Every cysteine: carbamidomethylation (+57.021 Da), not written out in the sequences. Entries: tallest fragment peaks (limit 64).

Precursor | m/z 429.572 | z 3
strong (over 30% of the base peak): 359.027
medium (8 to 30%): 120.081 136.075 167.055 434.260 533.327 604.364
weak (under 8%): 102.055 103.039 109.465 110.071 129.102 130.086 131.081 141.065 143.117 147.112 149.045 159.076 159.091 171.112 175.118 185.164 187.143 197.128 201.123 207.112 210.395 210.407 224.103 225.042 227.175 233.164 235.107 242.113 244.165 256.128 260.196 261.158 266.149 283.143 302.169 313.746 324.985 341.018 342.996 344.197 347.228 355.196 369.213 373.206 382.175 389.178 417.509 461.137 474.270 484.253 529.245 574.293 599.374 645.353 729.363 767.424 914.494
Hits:
1. ASTIFYAVSSLK [0.99]
Mods: none
Formula: C60H95N13O18
Monoisotopic mass: 1285.6918 Da
Share of listed intensity explained: 37%
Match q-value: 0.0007
Source protein: Dolichyl-diphosphooligosaccharide--protein glycosyltransferase subunit 2 (LOC116290094, A0A6P8HJS3)
Residues: 121-132
Neutral mass: 1285.694 Da
Order not fixed by the main ion series: A1-S2, T3-I4
Peak annotations: immonium Y = 136.075, immonium F = 120.081, y4 = 434.260, y6 = 604.364, y5 = 533.327, y1 = 147.112, b3-18 = 242.113, y1-18 = 129.102, y1-17 = 130.086, y3 = 347.228, b4-18 = 355.196, y7 = 767.424, y2 = 260.196, y8 = 914.494, b2 = 159.076, b4 = 373.206, a2 = 131.081, internal FYA = 382.175, b2-18 = 141.065, internal STI = 302.169

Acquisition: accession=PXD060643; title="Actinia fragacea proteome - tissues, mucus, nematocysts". organism=Actinia fragacea. Sample details: material: nematocysts; extract: SDT buffer protein extract, trypsin digest. Digestion was done with trypsin. Spectrometer: Q Exactive HF.